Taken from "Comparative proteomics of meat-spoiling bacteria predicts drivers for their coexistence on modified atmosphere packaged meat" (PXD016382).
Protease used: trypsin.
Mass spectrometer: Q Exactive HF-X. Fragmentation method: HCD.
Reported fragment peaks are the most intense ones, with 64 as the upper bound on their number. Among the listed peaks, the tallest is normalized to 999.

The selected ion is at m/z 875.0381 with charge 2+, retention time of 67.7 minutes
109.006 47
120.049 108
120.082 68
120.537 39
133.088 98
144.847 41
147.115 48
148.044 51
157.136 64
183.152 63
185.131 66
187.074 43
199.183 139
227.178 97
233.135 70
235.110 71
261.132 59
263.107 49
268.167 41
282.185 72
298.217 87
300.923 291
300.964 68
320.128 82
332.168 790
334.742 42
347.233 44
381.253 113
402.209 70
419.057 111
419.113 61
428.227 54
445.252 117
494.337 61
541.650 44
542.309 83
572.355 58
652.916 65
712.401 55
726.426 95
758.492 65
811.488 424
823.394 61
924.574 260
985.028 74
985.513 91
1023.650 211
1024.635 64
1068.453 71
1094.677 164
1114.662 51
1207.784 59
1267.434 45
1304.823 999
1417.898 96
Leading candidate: ALM[Oxidation]LPIAVLPAAGLLNR (near certain)
Modified residues: oxidation on M3 | Calculated monoisotopic mass: 1748.0382 Da | Error: +13.4 ppm | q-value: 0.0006 | Observed mass: 1748.062 Da
Fragment annotation: y5+ = 572.36 | y8+ +PAA = 811.49 | y9+ +L = 924.57 | y10+ +V = 1023.65 | y11+ +A = 1094.68 | y12+ +I = 1207.78 | y13+ +P = 1304.82 | y13++ = 652.92 | y14+ +L = 1417.90 | b2+ +AL = 185.13 | b3+ +M[Oxidation] = 332.17 | b4+ +L = 445.25 | b5+ +P = 542.31 | b7+ +IA = 726.43 | b3-CH4SO+ = 268.17 | b4-CH4SO+ = 381.25 | a2+ = 157.14 | LL-CO internal = 199.18 | LL internal = 227.18 | LM[Oxidation]-CO internal = 233.14 | LM[Oxidation] internal = 261.13 | PIA internal = 282.19 | PIAVL internal = 494.34